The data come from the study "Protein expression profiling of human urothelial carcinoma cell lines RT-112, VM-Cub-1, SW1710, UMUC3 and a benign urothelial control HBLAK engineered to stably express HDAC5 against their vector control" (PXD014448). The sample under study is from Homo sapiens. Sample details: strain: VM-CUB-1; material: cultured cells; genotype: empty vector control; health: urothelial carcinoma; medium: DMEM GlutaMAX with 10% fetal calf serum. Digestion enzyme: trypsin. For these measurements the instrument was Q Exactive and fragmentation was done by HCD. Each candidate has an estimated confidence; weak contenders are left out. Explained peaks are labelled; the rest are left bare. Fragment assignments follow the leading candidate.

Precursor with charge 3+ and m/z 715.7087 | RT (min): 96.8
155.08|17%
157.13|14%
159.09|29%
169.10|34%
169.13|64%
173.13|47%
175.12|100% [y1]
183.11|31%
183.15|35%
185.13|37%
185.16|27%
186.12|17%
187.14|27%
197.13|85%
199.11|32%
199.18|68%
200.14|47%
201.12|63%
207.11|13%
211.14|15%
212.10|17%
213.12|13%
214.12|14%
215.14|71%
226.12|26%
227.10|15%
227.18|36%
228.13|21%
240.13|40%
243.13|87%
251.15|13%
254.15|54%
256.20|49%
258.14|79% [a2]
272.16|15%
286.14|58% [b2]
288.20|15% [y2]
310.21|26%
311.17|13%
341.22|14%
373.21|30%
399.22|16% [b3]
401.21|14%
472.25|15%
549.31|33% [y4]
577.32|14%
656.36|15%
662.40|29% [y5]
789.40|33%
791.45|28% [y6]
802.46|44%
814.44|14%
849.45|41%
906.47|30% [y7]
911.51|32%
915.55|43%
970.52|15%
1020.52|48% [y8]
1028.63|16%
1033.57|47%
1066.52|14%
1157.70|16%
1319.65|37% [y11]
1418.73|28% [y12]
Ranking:
1. [+57.0215]-VELEAKVDALNDEINFLR 0.75